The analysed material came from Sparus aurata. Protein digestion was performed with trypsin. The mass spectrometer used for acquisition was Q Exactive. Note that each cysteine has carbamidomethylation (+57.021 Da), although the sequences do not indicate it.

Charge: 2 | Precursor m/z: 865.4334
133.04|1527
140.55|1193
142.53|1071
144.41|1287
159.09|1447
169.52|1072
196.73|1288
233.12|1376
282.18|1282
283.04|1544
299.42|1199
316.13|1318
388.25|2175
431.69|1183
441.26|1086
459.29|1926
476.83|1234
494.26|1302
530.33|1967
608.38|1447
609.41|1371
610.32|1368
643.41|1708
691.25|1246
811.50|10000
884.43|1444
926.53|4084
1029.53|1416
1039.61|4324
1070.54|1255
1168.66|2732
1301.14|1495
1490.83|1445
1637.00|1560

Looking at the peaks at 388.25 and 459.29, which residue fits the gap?
Spacing 71.04 -> alanine (A), residue mass 71.04.

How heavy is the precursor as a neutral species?
In daltons, 1728.852, from (m/z − 1.00728) × 2.

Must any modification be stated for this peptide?
Nope.

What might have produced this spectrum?
ASGCWELDPALAAALGK
Confidence: 99%

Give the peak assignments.
imm(C(cam)) = 133.04 | imm(W) = 159.09 | internal-PAL = 282.18 | internal-WE = 316.13 | y4 = 388.25 | y5 = 459.29 | y6 = 530.33 | y7 = 643.41 | b6 = 691.25 | y9 = 811.50 | y10 = 926.53 | y11 = 1039.61 | y12 = 1168.66

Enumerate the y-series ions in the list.
y4, y5, y6, y7, y9, y10, y11 and y12.

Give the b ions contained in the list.
b6.